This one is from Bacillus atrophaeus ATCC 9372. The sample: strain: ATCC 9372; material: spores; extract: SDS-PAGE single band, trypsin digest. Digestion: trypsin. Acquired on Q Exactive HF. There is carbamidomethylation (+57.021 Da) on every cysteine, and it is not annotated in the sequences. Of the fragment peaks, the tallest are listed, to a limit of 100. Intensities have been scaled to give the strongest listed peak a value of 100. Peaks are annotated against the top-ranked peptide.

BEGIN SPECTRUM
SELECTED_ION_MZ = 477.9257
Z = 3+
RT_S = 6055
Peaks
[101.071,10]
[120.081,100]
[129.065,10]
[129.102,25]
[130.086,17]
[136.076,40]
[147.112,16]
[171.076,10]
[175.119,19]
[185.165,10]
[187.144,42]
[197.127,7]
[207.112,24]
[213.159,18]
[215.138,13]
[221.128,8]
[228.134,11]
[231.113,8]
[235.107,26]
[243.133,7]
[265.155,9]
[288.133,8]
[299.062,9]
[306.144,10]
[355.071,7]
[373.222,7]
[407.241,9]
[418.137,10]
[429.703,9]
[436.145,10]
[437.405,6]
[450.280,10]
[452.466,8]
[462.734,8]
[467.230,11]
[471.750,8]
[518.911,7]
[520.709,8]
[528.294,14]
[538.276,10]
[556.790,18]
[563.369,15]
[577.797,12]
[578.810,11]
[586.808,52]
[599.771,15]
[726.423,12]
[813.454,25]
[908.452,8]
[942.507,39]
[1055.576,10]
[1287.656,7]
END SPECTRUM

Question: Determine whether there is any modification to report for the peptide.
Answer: No modification to report.

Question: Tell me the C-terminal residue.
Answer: Lysine (K).

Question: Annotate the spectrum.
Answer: 147.112 -> y1; 450.280 -> y3; 563.369 -> y4; 726.423 -> y5; 813.454 -> y6; 407.241 -> y6++; 942.507 -> y7; 471.750 -> y7++; 1055.576 -> y8; 528.294 -> y8++; 578.810 -> y9++; 129.065 -> b2; 129.102 -> y1-H2O; 130.086 -> y1-NH3; 101.071 -> a2; 187.144 -> internal TI-CO; 197.127 -> internal TI-H2O; 215.138 -> internal TI; 243.133 -> internal IE; 288.133 -> internal GFT-H2O; 306.144 -> internal GFT; 120.081 -> Imm-F; 136.076 -> Imm-Y

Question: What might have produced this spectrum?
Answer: {"AGFTIESYLFRK": "near certain"}